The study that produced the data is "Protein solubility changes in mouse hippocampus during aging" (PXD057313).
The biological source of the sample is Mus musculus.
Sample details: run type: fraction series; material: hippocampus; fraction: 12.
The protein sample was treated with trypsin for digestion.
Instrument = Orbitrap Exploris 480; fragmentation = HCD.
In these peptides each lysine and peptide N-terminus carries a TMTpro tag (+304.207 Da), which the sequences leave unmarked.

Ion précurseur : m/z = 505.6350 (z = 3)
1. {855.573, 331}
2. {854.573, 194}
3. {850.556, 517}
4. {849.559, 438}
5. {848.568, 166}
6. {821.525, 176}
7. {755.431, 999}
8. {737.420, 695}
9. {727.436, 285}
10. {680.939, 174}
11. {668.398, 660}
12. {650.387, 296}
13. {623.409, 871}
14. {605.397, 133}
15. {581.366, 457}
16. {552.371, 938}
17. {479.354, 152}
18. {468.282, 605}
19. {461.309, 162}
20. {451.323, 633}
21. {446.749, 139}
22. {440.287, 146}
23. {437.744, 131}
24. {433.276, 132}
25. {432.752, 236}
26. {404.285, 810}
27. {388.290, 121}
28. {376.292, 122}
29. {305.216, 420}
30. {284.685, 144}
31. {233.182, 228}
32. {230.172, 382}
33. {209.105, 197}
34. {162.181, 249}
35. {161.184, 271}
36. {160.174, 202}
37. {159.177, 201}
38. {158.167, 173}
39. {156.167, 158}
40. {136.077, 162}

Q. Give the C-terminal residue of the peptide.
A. Lysine, symbol K.

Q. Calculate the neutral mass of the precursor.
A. From (m/z − 1.00728) × 3 we get 1513.883 Da.

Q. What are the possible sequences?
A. YLSSHATK (almost certain, 99%)

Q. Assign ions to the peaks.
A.
136.08	imm(Y)
209.11	int(HA)
305.22	whole tag
437.74	b5-H2O++
440.29	a1
446.75	b5++
451.32	y1
468.28	b1
552.37	y2
581.37	b2
605.40	y3-H2O
623.41	y3
650.39	b3-H2O
668.40	b3
727.44	a4
737.42	b4-H2O
755.43	b4